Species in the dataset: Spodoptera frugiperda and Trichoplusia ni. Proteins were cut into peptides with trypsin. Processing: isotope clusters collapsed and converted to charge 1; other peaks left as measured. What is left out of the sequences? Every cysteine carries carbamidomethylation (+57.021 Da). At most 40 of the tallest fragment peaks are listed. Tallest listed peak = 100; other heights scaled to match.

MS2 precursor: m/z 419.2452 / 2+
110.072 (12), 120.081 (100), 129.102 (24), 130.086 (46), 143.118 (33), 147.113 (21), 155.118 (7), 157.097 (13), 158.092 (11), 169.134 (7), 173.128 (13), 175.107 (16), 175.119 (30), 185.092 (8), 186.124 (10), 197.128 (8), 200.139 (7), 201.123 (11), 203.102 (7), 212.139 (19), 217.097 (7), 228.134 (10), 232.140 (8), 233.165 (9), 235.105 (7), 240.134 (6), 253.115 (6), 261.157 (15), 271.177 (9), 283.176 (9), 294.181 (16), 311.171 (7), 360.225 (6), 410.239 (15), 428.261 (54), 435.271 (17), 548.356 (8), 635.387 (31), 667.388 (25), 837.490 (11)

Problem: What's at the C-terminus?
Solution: That is arginine (R).

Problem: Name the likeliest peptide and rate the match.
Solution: {"TTSIFLR": "95%"}

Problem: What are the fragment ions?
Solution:
imm F 120.08
y5 635.39
y1 175.12
y3 435.27
a2 175.11
p-H2O(2+) 410.24
y1-NH3 158.09
y2-NH3 271.18
y4 548.36
b2-H2O 185.09
b2 203.10

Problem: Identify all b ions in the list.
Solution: b2.

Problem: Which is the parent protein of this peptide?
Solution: Serrate RNA effector molecule homolog (LOC118279610, A0A9R0DWT5, Spodoptera frugiperda), residues 457 to 463 (other genes whose proteins hold it: 2).

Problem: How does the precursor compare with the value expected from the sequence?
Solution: Calculation gives m/z 419.2451, hence an error of +0.3 ppm.